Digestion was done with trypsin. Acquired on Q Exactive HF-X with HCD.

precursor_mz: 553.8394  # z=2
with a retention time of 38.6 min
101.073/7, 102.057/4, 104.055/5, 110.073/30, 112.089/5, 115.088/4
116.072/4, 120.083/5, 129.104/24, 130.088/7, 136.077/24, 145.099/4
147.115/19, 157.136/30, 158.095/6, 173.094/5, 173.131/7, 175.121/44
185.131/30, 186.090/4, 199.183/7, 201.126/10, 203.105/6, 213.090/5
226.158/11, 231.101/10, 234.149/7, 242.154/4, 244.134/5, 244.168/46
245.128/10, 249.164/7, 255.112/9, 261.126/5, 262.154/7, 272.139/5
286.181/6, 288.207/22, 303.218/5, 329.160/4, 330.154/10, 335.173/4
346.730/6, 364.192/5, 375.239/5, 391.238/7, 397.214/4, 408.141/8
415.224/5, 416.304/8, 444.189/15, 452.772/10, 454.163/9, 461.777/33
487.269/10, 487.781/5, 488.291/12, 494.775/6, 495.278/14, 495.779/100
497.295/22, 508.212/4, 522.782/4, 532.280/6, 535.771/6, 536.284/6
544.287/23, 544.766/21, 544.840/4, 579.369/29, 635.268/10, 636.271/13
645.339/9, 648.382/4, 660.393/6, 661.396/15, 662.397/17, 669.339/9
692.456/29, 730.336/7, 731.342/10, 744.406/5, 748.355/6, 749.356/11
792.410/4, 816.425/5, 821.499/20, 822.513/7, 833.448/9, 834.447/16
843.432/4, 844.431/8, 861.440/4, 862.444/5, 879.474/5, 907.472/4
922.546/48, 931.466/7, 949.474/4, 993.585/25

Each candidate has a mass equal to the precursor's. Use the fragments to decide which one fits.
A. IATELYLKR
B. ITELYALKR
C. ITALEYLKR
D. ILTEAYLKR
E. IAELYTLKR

Answer: A (IATELYLKR). Per candidate, the matched b and y ions number 14 for A, 6 for B, 8 for C, 6 for D and 8 for E.

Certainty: 0.99
Ions assigned: immonium E at 102.057, immonium R-NH3 at 112.089, immonium Y at 136.077, a2 at 157.136, y1-NH3 at 158.095, y1 at 175.121, b2 at 185.131, b3 at 286.181, y2 at 303.218, y5++ at 346.730, b4-H2O at 397.214, b4 at 415.224, y3 at 416.304, y7-H2O++ at 452.772, y7++ at 461.777, y8-H2O++ at 488.291, y8++ at 497.295, y4 at 579.369, y5 at 692.456, y6 at 821.499, y7 at 922.546, y8 at 993.585
Probable co-eluting peptide: DRGDWVISR (2+), giving y2 at 262.154, b2 at 272.139, b3 at 329.160, y3 at 375.239, b4 at 444.189, y5 at 660.393